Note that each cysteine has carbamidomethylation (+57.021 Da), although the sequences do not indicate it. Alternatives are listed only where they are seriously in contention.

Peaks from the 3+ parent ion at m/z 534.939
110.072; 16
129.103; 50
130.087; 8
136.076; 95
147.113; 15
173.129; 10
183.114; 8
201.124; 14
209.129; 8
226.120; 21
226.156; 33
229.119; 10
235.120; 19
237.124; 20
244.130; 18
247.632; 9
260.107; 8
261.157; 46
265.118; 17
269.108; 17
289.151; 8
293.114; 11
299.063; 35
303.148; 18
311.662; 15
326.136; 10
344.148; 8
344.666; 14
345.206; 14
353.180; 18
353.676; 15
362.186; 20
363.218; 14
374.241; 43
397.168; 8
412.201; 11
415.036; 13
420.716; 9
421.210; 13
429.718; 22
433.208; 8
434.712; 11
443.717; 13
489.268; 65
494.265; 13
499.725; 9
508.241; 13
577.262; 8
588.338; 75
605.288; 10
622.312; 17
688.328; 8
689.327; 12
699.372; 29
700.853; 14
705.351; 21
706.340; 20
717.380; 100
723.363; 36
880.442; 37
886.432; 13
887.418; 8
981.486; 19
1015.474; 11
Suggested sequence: KPHMQTYEVDLNK
Estimated probability: 0.99
Next best: n/a
Mods: none
Chemical formula: C70H111N19O22S
Calculated monoisotopic mass: 1601.7872 Da
Matched intensity: 83%
Bond coverage: 11 of 12
From protein: Succinate dehydrogenase [ubiquinone] iron-sulfur subunit, mitochondrial (SDHB, P21912)
Residues: 55-67
Observed mass: 1601.795 Da
Residues the ladder does not order: K1-P2
Peak labels: 110.072 [imm. H] | 129.103 [y1-18] | 130.087 [y1-17] | 136.076 [imm. Y] | 147.113 [y1] | 201.124 [int. EV-28] | 209.129 [b2-17] | 226.156 [b2] | 229.119 [int. EV] | 235.120 [int. PH] | 237.124 [int. TY-28] | 244.130 [y2-17] | 247.632 [b4^2+] | 260.107 [int. MQ] | 261.157 [y2] | 265.118 [int. TY] | 269.108 [int. HM] | 293.114 [int. YE] | 303.148 [b5-17^2+] | 311.662 [b5^2+] | 326.136 [int. EVD-18] | 344.148 [int. EVD] | 345.206 [b3-18] | 353.180 [b6-18^2+] | 353.676 [b6-17^2+] | 362.186 [b6^2+] | 363.218 [b3] | 374.241 [y3] | 397.168 [int. HMQ] | 434.712 [b7-18^2+] | 443.717 [b7^2+] | 489.268 [y4] | 499.725 [b8-17^2+] | 508.241 [b8^2+] | 588.338 [y5] | 605.288 [b5-17] | 622.312 [b5] | 689.327 [y11^2+] | 699.372 [y6-18] | 705.351 [b6-18] | 706.340 [b6-17] | 717.380 [y6] | 723.363 [b6] | 880.442 [y7] | 886.432 [b7] | 981.486 [y8] | 1015.474 [b8]

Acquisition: The sample originates from Homo sapiens. Method used for fragmentation: HCD.